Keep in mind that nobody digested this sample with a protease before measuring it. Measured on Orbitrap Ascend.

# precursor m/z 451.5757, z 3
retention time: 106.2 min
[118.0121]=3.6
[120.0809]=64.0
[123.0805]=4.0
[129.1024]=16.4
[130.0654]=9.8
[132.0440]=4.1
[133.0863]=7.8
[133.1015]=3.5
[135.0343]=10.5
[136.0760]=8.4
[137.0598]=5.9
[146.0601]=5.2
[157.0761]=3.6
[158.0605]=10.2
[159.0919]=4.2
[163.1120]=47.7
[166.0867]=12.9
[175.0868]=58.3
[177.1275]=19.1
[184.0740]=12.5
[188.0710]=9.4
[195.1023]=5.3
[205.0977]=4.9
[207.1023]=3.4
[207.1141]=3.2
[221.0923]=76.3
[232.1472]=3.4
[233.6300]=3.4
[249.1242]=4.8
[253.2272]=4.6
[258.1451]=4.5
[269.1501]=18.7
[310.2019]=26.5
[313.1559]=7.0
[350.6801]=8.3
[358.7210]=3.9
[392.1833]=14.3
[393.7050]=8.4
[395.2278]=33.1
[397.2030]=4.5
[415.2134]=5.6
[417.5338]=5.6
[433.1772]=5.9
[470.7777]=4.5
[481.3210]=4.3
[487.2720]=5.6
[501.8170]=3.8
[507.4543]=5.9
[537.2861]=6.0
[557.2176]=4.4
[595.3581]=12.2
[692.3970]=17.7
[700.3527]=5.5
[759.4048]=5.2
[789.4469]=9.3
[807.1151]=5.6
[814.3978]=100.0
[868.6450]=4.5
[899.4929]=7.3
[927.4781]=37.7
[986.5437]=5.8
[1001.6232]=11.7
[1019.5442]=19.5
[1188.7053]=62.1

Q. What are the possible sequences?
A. RTHAAYNLLFF - confident

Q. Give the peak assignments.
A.
120.0809: imm. F
136.0760: imm. Y
166.0867: y1
233.6300: b4++
269.1501: b5++
313.1559: y2
350.6801: b6++
537.2861: b5
700.3527: b6
814.3978: b7
927.4781: b8

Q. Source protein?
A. BOS complex subunit NCLN (NCLN, Q969V3), residues 263 to 273.